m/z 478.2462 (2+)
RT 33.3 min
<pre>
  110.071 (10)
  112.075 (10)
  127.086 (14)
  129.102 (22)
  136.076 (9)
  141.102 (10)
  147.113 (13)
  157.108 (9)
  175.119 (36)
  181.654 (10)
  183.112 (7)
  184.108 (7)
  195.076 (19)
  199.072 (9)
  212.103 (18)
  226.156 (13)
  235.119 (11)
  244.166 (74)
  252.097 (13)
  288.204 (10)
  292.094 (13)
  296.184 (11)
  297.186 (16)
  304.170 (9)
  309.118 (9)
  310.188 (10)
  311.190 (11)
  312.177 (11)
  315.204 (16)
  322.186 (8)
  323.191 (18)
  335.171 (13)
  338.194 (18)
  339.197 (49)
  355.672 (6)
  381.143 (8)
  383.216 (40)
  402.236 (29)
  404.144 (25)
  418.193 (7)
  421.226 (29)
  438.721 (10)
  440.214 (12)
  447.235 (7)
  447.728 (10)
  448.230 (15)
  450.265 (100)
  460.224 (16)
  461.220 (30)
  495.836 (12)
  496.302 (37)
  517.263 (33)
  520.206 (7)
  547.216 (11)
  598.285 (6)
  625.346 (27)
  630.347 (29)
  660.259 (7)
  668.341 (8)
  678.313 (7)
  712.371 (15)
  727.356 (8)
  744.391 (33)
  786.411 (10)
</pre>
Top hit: NPNLDSAPK
Reliability: 99%
PTMs: none
Matched intensity: 32%
Backbone bonds with an ion: 8 of 8
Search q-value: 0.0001
Protein: Replicative DNA helicase DnaB (dnaB, P9WMR3)
Protein positions: 716-724
Stretches of unproven order: none
Matched peaks:
<pre>
  110.071 (10) "unassigned"
  112.075 (10) "unassigned"
  127.086 (14) "unassigned"
  129.102 (22) "y1-H2O"
  136.076 (9) "unassigned"
  141.102 (10) "unassigned"
  147.113 (13) "y1"
  157.108 (9) "unassigned"
  175.119 (36) "unassigned"
  181.654 (10) "unassigned"
  183.112 (7) "unassigned"
  184.108 (7) "a2"
  195.076 (19) "b2-NH3"
  199.072 (9) "unassigned"
  212.103 (18) "b2"
  226.156 (13) "y2-H2O"
  235.119 (11) "unassigned"
  244.166 (74) "y2"
  252.097 (13) "unassigned"
  288.204 (10) "unassigned"
  292.094 (13) "unassigned"
  296.184 (11) "unassigned"
  297.186 (16) "unassigned"
  304.170 (9) "unassigned"
  309.118 (9) "b3-NH3"
  310.188 (10) "unassigned"
  311.190 (11) "unassigned"
  312.177 (11) "unassigned"
  315.204 (16) "y3"
  322.186 (8) "unassigned"
  323.191 (18) "unassigned"
  335.171 (13) "unassigned"
  338.194 (18) "unassigned"
  339.197 (49) "unassigned"
  355.672 (6) "unassigned"
  381.143 (8) "unassigned"
  383.216 (40) "unassigned"
  402.236 (29) "y4"
  404.144 (25) "unassigned"
  418.193 (7) "unassigned"
  421.226 (29) "y8(2+)"
  438.721 (10) "unassigned"
  440.214 (12) "internal-PNLD"
  447.235 (7) "unassigned"
  447.728 (10) "unassigned"
  448.230 (15) "unassigned"
  450.265 (100) "unassigned"
  460.224 (16) "unassigned"
  461.220 (30) "unassigned"
  495.836 (12) "unassigned"
  496.302 (37) "unassigned"
  517.263 (33) "y5"
  520.206 (7) "unassigned"
  547.216 (11) "unassigned"
  598.285 (6) "internal-PNLDSA"
  625.346 (27) "unassigned"
  630.347 (29) "y6"
  660.259 (7) "unassigned"
  668.341 (8) "unassigned"
  678.313 (7) "unassigned"
  712.371 (15) "unassigned"
  727.356 (8) "unassigned"
  744.391 (33) "y7"
  786.411 (10) "unassigned"
</pre>

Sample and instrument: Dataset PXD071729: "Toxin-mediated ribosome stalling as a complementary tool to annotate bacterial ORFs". Sample from Mycobacterium tuberculosis H37Rv. The protease used was trypsin. The peptides were measured on Orbitrap Eclipse.